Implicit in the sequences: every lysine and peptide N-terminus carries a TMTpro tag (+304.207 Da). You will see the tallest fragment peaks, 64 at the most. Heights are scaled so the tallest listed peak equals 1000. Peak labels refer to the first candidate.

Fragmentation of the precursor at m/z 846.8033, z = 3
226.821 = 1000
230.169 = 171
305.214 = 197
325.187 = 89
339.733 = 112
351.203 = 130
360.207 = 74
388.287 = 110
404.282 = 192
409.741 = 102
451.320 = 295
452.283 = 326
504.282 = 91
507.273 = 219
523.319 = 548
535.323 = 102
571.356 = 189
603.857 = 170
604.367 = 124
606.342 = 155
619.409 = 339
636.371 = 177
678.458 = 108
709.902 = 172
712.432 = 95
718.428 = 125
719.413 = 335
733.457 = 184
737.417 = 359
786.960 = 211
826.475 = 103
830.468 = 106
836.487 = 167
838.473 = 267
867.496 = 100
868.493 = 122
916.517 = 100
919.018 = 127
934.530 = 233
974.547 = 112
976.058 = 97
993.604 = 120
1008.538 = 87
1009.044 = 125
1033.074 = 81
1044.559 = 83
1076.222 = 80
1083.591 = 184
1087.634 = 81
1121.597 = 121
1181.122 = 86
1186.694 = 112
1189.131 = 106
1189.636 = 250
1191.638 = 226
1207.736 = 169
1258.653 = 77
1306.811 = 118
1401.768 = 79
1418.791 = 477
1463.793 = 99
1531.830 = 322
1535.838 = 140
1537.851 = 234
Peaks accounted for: 678.458 y(3) +KAR | 339.733 y(3)²⁺ | 993.604 y(6) +SLD | 603.857 y(8)²⁺ +NV | 1418.791 y(10) +PD | 709.902 y(10)²⁺ | 1008.538 y(15)²⁺ | 452.283 b(1) +F | 523.319 b(2) +A | 733.457 b(4) +PL | 934.530 b(6) +NS | 1401.768 y(10)-NH3 | 830.468 b(5)-NH3 | 916.517 b(6)-H2O | 325.187 int(PLN) | 305.214 intact tag | 1009.044 y(15)²⁺ isotope
Likeliest peptide: FAPLNSWPDNVSLDKAR
Confidence: 0.99
Calculated monoisotopic mass: 2537.3888 Da; Error: -0.3 ppm; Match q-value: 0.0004; Order not shown by the fragments: P3-L4, N5-S6, P8-D9, N10-V11, S12-D14, K15-R17
Probably mixed in: VMTTVNGNVTDITYHEVFGKPVSIR, 4+, precursor 847.22. Ions: 535.323 b(2) | 571.356 y(5) | 636.371 b(3) | 737.417 b(4) | 836.487 b(5) | 1121.597 b(8) | 1306.811 y(9)

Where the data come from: Proteolysis was carried out with trypsin. Data acquired on Orbitrap Fusion Lumos.